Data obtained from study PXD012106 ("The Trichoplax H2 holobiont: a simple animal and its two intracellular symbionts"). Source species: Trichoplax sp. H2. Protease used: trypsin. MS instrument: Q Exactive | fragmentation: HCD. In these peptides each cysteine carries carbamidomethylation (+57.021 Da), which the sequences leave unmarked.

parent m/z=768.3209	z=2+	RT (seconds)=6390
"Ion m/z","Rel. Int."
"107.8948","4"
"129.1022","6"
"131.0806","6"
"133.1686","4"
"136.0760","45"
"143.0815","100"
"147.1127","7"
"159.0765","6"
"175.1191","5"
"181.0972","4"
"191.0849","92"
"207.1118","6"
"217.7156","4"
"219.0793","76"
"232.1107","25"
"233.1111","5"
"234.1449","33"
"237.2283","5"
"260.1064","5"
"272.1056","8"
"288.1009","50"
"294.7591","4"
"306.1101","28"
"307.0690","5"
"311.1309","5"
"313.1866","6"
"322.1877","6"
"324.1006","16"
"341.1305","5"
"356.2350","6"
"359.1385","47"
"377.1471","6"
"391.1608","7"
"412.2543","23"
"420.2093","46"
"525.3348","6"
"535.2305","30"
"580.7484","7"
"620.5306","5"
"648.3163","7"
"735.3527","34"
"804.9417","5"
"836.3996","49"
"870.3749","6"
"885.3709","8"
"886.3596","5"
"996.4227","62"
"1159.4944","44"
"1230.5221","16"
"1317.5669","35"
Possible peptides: {"SMSAYCTSIDGESK": "secure"}
Mods: only the fixed ones
Precursor error: -0.5 ppm
Intensity explained: 72%
Bonds covered: 11 of 13
From protein: Calcium-transporting ATPase (TRIADDRAFT_28963, B3S4L8)
Residues whose order the peaks leave open: S1-M2, G11-E12
Assigned peaks: y1 = 147.1127, y2 = 234.1449, y4 = 420.2093, y5 = 535.2305, y6 = 648.3163, y7 = 735.3527, y8 = 836.3996, y9 = 996.4227, y10 = 1159.4944, y11 = 1230.5221, y12 = 1317.5669, b2 = 219.0793, b3 = 306.1101, b4 = 377.1471, y1-H2O = 129.1022, b3-H2O = 288.1009, b4-H2O = 359.1385, a2 = 191.0849, int SA-CO = 131.0806, int SA = 159.0765, int YC = 324.1006, imm Y = 136.0760